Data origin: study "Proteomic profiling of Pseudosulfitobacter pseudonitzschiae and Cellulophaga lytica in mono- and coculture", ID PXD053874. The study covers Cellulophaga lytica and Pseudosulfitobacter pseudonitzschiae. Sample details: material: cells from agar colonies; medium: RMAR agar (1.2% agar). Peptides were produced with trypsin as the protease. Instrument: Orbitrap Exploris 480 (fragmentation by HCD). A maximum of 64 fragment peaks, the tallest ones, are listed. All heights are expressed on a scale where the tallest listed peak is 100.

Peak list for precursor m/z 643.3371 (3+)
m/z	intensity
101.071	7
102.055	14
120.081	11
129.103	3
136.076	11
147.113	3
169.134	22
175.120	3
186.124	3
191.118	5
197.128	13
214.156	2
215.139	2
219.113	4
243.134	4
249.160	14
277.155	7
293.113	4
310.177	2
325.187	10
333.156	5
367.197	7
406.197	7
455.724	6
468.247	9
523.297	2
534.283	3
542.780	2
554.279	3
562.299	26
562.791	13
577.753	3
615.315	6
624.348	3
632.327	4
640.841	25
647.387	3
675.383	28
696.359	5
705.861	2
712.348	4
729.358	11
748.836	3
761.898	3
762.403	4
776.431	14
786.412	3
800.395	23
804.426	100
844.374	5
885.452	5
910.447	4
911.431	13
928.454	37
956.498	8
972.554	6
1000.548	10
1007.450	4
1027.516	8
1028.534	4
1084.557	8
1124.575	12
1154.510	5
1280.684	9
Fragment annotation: 147.113 is y1; 310.177 is y2; 367.197 is y3; 468.247 is y4; 615.315 is y5; 729.358 is y6; 800.395 is y7; 928.454 is y8; 1027.516 is y9; 1124.575 is y10; 562.791 is y10^2+; 562.299 is b4; 675.383 is b5; 804.426 is b6; 1000.548 is b8; 129.103 is y1-H2O; 910.447 is y8-H2O; 911.431 is y8-NH3; 455.724 is y8-H2O^2+; 554.279 is y10-NH3^2+; 786.412 is b6-H2O; 647.387 is a5; 776.431 is a6; 972.554 is a8; 169.134 is internal-PV-CO; 197.128 is internal-PV; 215.139 is internal-EL-CO; 243.134 is internal-EL; 249.160 is internal-IY-CO; 277.155 is internal-IY; 293.113 is internal-YE; 325.187 is internal-PVQ; 333.156 is internal-ANF; 406.197 is internal-IYE; 101.071 is immonium Q; 102.055 is immonium E; 120.081 is immonium F; 136.076 is immonium Y
Leading candidate: RIYELEPVQANFTGYK (prob. 0.99)
Monoisotopic mass: 1926.9840 Da
Protein's organism: Cellulophaga lytica
Precursor neutral mass: 1926.989 Da
Order taken from the database: R1-E4